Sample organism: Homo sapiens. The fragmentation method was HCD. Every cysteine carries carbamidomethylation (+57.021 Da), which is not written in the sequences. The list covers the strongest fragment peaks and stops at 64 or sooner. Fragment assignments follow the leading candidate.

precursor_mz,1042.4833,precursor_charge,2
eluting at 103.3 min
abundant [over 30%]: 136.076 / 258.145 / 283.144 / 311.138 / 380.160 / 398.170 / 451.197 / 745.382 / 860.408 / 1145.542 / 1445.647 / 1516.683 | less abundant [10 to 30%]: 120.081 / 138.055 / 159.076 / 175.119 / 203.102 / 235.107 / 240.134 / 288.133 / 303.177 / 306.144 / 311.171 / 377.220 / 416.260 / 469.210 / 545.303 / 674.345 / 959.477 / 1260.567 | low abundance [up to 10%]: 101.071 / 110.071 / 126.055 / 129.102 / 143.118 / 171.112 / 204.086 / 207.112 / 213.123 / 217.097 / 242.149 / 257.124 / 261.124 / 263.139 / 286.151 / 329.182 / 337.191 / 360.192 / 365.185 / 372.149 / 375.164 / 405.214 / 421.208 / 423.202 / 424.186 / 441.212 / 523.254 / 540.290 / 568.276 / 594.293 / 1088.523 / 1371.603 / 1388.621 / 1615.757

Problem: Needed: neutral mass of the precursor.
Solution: (m/z − 1.00728) × 2 = 2082.952 Da.

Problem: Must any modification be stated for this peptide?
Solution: No modifications to list.

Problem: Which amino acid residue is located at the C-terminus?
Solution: Arginine (R)

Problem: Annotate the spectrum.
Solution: y1 +R (175.119); y2 +Q (303.177); y3 +L (416.260); y4 +E (545.303); y5 +E (674.345); y6 +A (745.382); y7 +D (860.408); y8 +V (959.477); y9 +E (1088.523); y10 +G (1145.542); y11 +D (1260.567); y12 +Q (1388.621); y13 +G (1445.647); y14 +A (1516.683); y15 +V (1615.757); b2 +YF (311.138); b3 +S (398.170); b4 +A (469.210); b5 +V (568.276); y2-NH3 (286.151); y12-NH3 (1371.603); b3-H2O (380.160); b4-H2O (451.197); a2 (283.144); a4 (441.212); internal-AV-CO (143.118); internal-SA (159.076); internal-AV (171.112); internal-FS-CO (207.112); internal-FS-H2O (217.097); internal-FS (235.107); internal-SAV-H2O (240.134); internal-LQ (242.149); internal-AGQ (257.124); internal-SAV (258.145); internal-FSA-H2O (288.133); internal-FSA (306.144); internal-SAVA (329.182); internal-AGQD (372.149); internal-FSAV (405.214); immonium Q (101.071); immonium F (120.081); immonium Y (136.076)

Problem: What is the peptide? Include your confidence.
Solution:
#1 YFSAVAGQDGEVDAEELQR	99%